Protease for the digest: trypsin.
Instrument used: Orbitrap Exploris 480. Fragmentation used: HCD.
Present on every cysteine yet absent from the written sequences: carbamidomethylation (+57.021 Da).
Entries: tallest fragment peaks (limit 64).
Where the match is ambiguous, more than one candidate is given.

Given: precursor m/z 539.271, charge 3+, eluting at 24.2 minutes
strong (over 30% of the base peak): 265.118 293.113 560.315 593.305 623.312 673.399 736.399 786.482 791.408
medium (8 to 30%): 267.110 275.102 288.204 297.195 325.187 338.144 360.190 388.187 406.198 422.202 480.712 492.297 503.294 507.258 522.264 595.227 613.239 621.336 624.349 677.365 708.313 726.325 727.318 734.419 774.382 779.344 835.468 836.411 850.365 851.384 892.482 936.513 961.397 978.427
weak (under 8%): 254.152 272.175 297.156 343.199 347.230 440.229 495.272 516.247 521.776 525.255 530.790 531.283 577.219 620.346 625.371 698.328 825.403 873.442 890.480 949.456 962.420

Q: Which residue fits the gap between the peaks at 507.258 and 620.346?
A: The observed gap, 113.088, agrees with the residue mass of leucine or isoleucine (L/I), 113.084.

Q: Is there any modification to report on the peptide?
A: Modifications to report: none.

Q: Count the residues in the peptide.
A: Number of residues: 15.

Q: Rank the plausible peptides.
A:
1) EHAMGSIVNGLCLSK (prob. 0.99)

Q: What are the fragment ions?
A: y7 (791.41), b6 (613.24), b7-H2O (708.31), b7 (726.33), b6-H2O (595.23), y6 (677.37), y4 (507.26), y7-NH3 (774.38), b3 (338.14), b2 (267.11), y8 (890.48), a7 (698.33), y8-NH3 (873.44), y5 (620.35), y3 (347.23), b8 (825.40)
Likely also present: EYILGSLQR, 2+, precursor 539.80. Ions: b2 (293.11), b3 (406.20), y4 (503.29), y5 (560.32), y6 (673.40), y7 (786.48)